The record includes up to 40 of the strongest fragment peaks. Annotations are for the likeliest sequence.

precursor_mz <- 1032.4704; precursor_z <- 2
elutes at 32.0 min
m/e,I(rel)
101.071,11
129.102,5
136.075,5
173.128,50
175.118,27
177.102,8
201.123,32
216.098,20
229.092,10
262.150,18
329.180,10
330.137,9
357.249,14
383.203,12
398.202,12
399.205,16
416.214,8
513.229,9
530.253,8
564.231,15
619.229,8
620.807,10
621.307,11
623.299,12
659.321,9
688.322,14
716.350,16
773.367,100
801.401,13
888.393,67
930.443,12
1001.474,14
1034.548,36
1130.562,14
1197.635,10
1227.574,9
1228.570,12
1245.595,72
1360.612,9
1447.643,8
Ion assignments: 175.118 is y1, 262.150 is y2, 399.205 is y3, 659.321 is y5, 716.350 is y6, 773.367 is y7, 888.393 is y8, 1001.474 is y9, 1245.595 is y11, 623.299 is y11 2+, 1360.612 is y12, 1447.643 is y13, 201.123 is b2, 416.214 is b4, 530.253 is b5, 1227.574 is y11-H2O, 1228.570 is y11-NH3, 398.202 is b4-H2O, 513.229 is b5-NH3, 173.128 is a2, 216.098 is int TN, 229.092 is int NN, 329.180 is int ITN, 330.137 is int TNN, 136.075 is immonium Y
Best match: SITNNSSDPFLN(deam)GGPYHSR
Probability: 0.99
Modifications: deamidation on N12
Calculated monoisotopic mass: 2062.9344 Da
Precursor mass error: -4.0 ppm
Intensity explained: 74%
Precursor neutral mass: 2062.926 Da
Residues the ladder does not order: S1-I2, T3-N4, P9-F10, P15-Y16

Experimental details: Species: Homo sapiens. Recorded for this sample: run type: fraction series; strain: HCCLM3; material: cells; health: hepatocellular carcinoma; method: Q Exactive, data-dependent LC-MS/MS. The data were collected using HCD fragmentation.